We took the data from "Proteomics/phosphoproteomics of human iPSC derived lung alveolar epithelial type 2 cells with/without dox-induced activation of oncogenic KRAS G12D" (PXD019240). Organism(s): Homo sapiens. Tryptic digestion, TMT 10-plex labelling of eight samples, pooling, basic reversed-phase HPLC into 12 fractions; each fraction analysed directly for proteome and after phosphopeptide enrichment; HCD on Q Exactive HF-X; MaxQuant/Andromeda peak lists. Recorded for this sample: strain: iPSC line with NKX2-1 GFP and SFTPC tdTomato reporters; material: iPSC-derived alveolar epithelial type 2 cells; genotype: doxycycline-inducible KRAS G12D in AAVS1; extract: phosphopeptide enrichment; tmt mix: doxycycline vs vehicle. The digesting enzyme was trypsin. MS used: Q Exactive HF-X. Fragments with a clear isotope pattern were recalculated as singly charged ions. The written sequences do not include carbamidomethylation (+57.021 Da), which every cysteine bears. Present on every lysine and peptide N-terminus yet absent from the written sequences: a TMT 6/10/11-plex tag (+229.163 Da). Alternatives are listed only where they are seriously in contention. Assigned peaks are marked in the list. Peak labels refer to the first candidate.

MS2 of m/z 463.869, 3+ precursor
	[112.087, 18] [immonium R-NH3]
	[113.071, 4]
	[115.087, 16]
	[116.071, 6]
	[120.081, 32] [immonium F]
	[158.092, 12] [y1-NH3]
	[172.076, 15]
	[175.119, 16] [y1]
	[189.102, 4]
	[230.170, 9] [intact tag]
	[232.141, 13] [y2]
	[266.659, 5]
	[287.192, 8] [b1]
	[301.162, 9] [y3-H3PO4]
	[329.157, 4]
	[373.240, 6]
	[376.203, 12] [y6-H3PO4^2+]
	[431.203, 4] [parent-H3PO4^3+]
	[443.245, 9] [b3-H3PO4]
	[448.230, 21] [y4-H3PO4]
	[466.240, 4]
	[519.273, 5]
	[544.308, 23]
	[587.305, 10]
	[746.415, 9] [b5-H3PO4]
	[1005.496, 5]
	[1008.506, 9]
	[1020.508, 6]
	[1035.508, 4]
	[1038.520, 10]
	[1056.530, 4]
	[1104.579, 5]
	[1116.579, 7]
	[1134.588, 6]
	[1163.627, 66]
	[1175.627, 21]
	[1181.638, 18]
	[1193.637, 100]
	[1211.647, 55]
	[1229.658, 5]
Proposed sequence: GSS[Phospho]FRFS[Phospho]GR (prob. 0.70) or GS[Phospho]SFRFS[Phospho]GR (prob. 0.25)
The doubt is over which residue is modified.
Organism: Homo sapiens